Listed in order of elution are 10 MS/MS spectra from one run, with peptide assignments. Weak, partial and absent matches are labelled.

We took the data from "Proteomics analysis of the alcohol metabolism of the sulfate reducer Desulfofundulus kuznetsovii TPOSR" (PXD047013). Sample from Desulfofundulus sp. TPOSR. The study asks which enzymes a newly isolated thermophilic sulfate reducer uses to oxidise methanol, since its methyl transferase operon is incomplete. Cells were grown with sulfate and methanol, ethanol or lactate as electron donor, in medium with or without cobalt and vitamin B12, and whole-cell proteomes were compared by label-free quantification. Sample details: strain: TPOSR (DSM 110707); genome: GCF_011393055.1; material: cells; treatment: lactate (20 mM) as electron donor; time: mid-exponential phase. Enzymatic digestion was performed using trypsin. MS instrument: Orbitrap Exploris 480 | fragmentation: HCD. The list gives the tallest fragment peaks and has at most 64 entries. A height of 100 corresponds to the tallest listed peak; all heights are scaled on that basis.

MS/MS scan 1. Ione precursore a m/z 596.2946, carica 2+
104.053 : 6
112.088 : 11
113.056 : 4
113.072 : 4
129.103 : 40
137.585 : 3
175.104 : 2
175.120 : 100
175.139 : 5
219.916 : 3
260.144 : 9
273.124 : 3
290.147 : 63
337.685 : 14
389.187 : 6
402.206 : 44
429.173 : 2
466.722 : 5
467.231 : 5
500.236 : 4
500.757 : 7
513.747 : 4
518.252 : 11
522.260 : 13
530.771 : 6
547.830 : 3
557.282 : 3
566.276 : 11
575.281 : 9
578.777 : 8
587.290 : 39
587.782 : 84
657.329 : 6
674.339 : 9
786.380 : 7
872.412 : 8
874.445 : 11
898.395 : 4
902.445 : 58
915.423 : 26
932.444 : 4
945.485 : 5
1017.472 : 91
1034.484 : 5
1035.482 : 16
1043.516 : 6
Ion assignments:
175.120 → y1+
290.147 → y2+
337.685 → y5++
402.206 → y6++
932.444 → y7+
466.722 → y7++
530.771 → y8++
260.144 → b2+
389.187 → b3+
674.339 → b5+
902.445 → b7+
1017.472 → b8+
273.124 → y2-NH3+
657.329 → y5-NH3+
786.380 → y6-NH3+
915.423 → y7-NH3+
1043.516 → y8-NH3+
522.260 → y8-NH3++
500.236 → b8-H2O++
874.445 → a7+
587.290 → prec-H2O++
587.782 → prec-NH3++
104.053 → immonium M
112.088 → immonium R-NH3
Putative peptide: MKEERVEDR 99%
Formula: C47H82N16O18S; From protein: DNA integrity scanning protein DisA (disA, A0A6N7IPS7)

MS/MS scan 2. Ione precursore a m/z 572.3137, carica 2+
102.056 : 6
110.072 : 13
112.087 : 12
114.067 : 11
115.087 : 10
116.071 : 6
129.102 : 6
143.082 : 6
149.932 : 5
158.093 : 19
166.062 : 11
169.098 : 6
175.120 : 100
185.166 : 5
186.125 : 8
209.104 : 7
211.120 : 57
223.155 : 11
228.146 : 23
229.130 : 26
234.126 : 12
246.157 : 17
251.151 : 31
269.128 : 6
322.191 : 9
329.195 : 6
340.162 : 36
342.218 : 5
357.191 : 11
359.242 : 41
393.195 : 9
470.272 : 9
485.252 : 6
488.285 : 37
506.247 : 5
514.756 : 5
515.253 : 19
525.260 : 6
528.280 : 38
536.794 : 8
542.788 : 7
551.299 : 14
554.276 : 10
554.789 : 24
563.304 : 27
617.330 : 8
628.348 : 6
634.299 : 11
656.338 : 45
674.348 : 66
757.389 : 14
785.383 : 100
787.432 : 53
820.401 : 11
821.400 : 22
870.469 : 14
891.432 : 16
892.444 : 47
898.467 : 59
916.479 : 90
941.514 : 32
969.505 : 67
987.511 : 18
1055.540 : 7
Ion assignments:
175.120 → y1+
246.157 → y2+
359.242 → y3+
488.285 → y4+
617.330 → y5+
674.348 → y6+
787.432 → y7+
916.479 → y8+
536.794 → y9++
228.146 → b2+
357.191 → b3+
470.272 → b4+
656.338 → b6+
785.383 → b7+
393.195 → b7++
898.467 → b8+
969.505 → b9+
485.252 → b9++
158.093 → y1-NH3+
229.130 → y2-NH3+
342.218 → y3-NH3+
528.280 → y9-NH3++
211.120 → b2-NH3+
340.162 → b3-NH3+
329.195 → a3+
628.348 → a6+
757.389 → a7+
870.469 → a8+
941.514 → a9+
563.304 → prec-H2O++
102.056 → immonium E
112.087 → immonium R-NH3
Putative peptide: ARELGEEIAR 99%
Formula: C47H82N16O17

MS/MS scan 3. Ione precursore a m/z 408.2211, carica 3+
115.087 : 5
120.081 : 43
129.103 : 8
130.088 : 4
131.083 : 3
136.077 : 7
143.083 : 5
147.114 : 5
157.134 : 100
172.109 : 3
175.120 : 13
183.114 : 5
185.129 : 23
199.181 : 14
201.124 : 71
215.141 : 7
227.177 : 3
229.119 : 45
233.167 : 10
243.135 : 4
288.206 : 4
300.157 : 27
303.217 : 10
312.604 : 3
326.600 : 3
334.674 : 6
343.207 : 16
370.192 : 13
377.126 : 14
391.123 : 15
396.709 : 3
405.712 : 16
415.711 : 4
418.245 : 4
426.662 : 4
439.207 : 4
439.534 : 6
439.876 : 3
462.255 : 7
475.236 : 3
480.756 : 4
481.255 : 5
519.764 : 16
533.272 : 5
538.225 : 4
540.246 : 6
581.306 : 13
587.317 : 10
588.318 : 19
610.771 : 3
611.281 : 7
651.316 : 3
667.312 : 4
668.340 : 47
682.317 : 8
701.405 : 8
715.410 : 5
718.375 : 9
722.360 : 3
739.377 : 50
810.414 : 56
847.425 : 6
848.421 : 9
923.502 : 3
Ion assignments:
147.114 → y1+
303.217 → y2+
418.245 → y3+
581.306 → y4+
668.340 → y5+
334.674 → y5++
739.377 → y6+
370.192 → y6++
810.414 → y7+
405.712 → y7++
923.502 → y8+
462.255 → y8++
519.764 → y9++
185.129 → b2+
300.157 → b3+
129.103 → y1-H2O+
130.088 → y1-NH3+
651.316 → y5-NH3+
722.360 → y6-NH3+
396.709 → y7-H2O++
157.134 → a2+
115.087 → internal-AA-CO
143.083 → internal-AA
201.124 → internal-ID-CO
229.119 → internal-ID
136.077 → immonium Y
Putative peptide: AIDLAASYDRK 99%
Formula: C53H87N15O18; From protein: D-alanine--D-alanine ligase (ddl, A0A1M6G5H6)

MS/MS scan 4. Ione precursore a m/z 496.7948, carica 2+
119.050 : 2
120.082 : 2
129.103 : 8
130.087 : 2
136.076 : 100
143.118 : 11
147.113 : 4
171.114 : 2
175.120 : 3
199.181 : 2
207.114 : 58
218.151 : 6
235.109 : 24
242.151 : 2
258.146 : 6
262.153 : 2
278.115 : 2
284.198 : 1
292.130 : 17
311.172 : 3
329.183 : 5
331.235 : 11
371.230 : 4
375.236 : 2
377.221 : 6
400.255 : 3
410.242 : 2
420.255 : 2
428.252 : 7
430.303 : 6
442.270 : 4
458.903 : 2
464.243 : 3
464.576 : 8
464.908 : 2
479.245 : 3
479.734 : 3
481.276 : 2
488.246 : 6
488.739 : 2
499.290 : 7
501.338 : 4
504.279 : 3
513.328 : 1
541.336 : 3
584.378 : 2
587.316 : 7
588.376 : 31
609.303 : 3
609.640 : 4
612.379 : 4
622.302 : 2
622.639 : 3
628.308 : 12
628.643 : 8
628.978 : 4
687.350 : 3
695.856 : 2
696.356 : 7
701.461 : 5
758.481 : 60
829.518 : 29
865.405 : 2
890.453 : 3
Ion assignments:
147.113 → y1+
218.151 → y2+
331.235 → y3+
430.303 → y4+
501.338 → y5+
588.376 → y6+
701.461 → y7+
758.481 → y8+
829.518 → y9+
235.109 → b2+
292.130 → b3+
129.103 → y1-H2O+
130.087 → y1-NH3+
371.230 → y8-NH3++
207.114 → a2+
143.118 → internal-GI-CO
171.114 → internal-GI
242.151 → internal-AGI
258.146 → internal-GIS
284.198 → internal-AVL
329.183 → internal-AGIS
136.076 → immonium Y
Putative peptide: YAGISAVLAK 99%
Formula: C46H77N11O13; From protein: 3-isopropylmalate dehydratase small subunit (leuD, A0A1M6IT39)

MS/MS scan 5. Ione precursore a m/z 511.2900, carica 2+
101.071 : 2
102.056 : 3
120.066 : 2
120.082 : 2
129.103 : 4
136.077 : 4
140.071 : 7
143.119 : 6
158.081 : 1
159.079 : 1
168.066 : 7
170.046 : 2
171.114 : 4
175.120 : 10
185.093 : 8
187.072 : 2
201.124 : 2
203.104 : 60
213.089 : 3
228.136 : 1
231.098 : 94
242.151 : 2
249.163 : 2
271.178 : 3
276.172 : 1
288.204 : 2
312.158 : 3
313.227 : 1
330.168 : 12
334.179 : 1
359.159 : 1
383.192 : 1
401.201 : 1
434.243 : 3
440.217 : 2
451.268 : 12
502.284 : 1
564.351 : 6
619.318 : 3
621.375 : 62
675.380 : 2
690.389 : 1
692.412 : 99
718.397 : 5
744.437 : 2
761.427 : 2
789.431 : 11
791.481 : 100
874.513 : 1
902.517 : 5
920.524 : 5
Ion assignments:
175.120 → y1+
288.204 → y2+
451.268 → y3+
564.351 → y4+
621.375 → y5+
692.412 → y6+
791.481 → y7+
920.524 → y8+
231.098 → b2+
330.168 → b3+
401.201 → b4+
271.178 → y2-NH3+
434.243 → y3-NH3+
675.380 → y6-NH3+
902.517 → y8-H2O+
213.089 → b2-H2O+
312.158 → b3-H2O+
383.192 → b4-H2O+
440.217 → b5-H2O+
203.104 → a2+
502.284 → prec-H2O++
143.119 → internal-VA-CO
171.114 → internal-VA
228.136 → internal-VAG
242.151 → internal-AGI
334.179 → internal-GIY
102.056 → immonium E
136.077 → immonium Y
Putative peptide: TEVAGIYLR 99%
Formula: C46H76N12O14; From protein: Respiratory nitrate reductase, gamma subunit (SAMN02745219_00878, A0A1M6DAA5)

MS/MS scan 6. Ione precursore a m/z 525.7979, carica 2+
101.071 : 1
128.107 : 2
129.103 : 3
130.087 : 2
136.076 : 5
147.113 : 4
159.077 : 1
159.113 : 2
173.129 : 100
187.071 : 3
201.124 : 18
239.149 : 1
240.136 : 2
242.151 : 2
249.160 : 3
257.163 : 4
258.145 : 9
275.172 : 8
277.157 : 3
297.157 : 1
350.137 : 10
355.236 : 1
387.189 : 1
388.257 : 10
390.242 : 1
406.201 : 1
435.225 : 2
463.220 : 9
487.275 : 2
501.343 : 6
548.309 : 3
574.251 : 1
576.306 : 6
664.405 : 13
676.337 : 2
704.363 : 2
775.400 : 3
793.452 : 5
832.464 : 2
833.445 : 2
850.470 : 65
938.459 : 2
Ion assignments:
147.113 → y1+
275.172 → y2+
388.257 → y3+
501.343 → y4+
664.405 → y5+
793.452 → y6+
850.470 → y7+
201.124 → b2+
258.145 → b3+
387.189 → b4+
129.103 → y1-H2O+
130.087 → y1-NH3+
257.163 → y2-H2O+
832.464 → y7-H2O+
833.445 → y7-NH3+
240.136 → b3-H2O+
173.129 → a2+
159.077 → internal-GE-CO
187.071 → internal-GE
242.151 → internal-LQ
249.160 → internal-YL-CO
277.157 → internal-YL
350.137 → internal-GEY
355.236 → internal-LLQ
390.242 → internal-YLL
406.201 → internal-EYL
463.220 → internal-LGEY
101.071 → immonium Q
136.076 → immonium Y
Putative peptide: SLGEYLLQK 99%
Formula: C48H79N11O15

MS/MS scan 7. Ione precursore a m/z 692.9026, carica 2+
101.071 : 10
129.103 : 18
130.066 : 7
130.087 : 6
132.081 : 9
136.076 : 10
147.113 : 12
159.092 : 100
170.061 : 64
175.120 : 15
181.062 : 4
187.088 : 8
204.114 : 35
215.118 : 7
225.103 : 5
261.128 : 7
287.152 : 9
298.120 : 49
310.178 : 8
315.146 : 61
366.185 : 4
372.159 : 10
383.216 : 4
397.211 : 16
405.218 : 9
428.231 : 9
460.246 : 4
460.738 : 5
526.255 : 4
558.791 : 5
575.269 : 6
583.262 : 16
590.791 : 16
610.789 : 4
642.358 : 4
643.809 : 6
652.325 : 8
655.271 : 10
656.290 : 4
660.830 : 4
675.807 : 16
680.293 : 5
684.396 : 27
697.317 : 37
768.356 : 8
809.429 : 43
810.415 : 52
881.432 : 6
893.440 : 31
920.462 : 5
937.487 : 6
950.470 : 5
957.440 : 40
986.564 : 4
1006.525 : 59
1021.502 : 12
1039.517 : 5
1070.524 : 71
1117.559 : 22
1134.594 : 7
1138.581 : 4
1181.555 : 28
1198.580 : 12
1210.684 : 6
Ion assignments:
175.120 → y1+
986.564 → y9+
1210.684 → b11+
642.358 → y6-H2O+
684.396 → prec-NH3++
Putative peptide: RLENLVALATER 60%
Probably co-isolated: WQIM(ox)INGESYK, charge 2, m/z 692.84; its peaks: y1+ 147.113, y2+ 310.178, b2+ 315.146, y3+ 397.211, b3+ 428.231, b4+ 575.269, y6+ 697.317, y8+ 957.440, y9+ 1070.524, y10+ 1198.580

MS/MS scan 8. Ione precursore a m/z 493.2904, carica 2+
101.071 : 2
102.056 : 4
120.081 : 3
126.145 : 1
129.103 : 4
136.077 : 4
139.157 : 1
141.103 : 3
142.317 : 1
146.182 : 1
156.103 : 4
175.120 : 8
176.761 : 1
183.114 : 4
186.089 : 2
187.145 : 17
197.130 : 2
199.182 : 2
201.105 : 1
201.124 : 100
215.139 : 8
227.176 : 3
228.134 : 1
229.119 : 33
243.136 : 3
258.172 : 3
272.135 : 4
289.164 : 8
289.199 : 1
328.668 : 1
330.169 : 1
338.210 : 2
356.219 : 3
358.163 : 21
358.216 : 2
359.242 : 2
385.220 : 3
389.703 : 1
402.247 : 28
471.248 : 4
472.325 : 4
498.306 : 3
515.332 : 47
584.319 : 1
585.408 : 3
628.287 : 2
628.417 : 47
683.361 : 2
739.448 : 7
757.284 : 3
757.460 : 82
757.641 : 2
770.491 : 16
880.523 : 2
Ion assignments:
175.120 → y1+
289.164 → y2+
402.247 → y3+
515.332 → y4+
258.172 → y4++
628.417 → y5+
757.460 → y6+
229.119 → b2+
358.163 → b3+
471.248 → b4+
272.135 → y2-NH3+
385.220 → y3-NH3+
498.306 → y4-NH3+
739.448 → y6-H2O+
201.124 → a2+
330.169 → a3+
199.182 → internal-II-CO
215.139 → internal-IE-CO
227.176 → internal-II
228.134 → internal-LN
243.136 → internal-IE
338.210 → internal-IEI-H2O
356.219 → internal-IEI
102.056 → immonium E
Putative peptide: DIEIILNR 99%
Formula: C43H76N12O14; From protein: Phosphoribosylformylglycinamidine synthase subunit PurL (purL, A0A1M6J4M5)

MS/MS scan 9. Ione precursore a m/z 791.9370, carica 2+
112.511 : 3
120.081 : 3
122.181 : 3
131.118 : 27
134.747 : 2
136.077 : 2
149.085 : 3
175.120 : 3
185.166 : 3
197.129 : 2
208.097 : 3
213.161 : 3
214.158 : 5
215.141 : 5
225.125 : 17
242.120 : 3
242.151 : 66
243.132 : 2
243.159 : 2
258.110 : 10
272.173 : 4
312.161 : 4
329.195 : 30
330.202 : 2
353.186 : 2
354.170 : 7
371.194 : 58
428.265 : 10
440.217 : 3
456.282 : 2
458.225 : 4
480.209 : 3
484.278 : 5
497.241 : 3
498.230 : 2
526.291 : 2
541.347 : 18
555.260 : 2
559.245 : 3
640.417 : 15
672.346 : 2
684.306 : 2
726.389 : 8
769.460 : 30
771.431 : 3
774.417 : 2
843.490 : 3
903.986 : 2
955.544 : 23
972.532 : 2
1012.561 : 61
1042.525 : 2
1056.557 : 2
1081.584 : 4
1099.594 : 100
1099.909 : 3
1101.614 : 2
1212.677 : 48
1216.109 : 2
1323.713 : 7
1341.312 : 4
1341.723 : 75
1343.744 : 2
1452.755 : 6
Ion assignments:
175.120 → y1+
272.173 → y2+
329.195 → y3+
428.265 → y4+
541.347 → y5+
640.417 → y6+
769.460 → y7+
955.544 → y8+
1012.561 → y9+
1099.594 → y10+
1212.677 → y11+
1341.723 → y12+
242.151 → b2+
371.194 → b3+
484.278 → b4+
1042.525 → b9+
1081.584 → y10-H2O+
1323.713 → y12-H2O+
1452.755 → y13-NH3+
726.389 → y13-H2O++
225.125 → b2-NH3+
353.186 → b3-H2O+
354.170 → b3-NH3+
214.158 → a2+
456.282 → a4+
185.166 → internal-VL-CO
213.161 → internal-VL
258.110 → internal-QE
458.225 → internal-QELS
Putative peptide: LQELSGWEVLVGPR 99%
Formula: C72H115N19O21; From protein: CO-methylating acetyl-CoA synthase corrinoid iron-sulfur protein large subunit (SAMN02745219_00979, A0A1M6DNA6)

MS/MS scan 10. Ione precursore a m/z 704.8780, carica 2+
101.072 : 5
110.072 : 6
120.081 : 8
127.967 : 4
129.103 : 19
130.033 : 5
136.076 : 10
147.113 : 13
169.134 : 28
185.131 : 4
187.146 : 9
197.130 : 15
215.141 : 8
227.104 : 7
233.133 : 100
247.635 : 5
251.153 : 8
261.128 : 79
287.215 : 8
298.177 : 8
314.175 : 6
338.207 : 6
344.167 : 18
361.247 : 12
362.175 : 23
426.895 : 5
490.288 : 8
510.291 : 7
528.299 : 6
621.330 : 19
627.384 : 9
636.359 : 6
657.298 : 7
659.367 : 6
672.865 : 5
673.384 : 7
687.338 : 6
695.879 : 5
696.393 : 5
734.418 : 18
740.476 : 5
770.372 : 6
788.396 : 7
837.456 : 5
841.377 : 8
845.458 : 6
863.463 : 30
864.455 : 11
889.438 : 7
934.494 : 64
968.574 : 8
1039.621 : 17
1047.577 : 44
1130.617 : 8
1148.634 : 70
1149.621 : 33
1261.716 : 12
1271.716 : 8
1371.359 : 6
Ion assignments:
147.113 → y1+
361.247 → y3+
490.288 → y4+
621.330 → y5+
734.418 → y6+
863.463 → y7+
934.494 → y8+
1047.577 → y9+
1148.634 → y10+
1261.716 → y11+
261.128 → b2+
362.175 → b3+
129.103 → y1-H2O+
845.458 → y7-H2O+
1130.617 → y10-H2O+
197.130 → b2-CH4SO+
298.177 → b3-CH4SO+
344.167 → b3-H2O+
233.133 → a2+
695.879 → prec-H2O++
185.131 → internal-LA
187.146 → internal-LT-CO
215.141 → internal-LT
314.175 → internal-LAE
Putative peptide: M(ox)LTLAEIMETIK 99%
Formula: C61H109N13O20S2; From protein: UPF0210 protein SAMN02745219_00114 (SAMN02745219_00114, A0A1M6AEU4)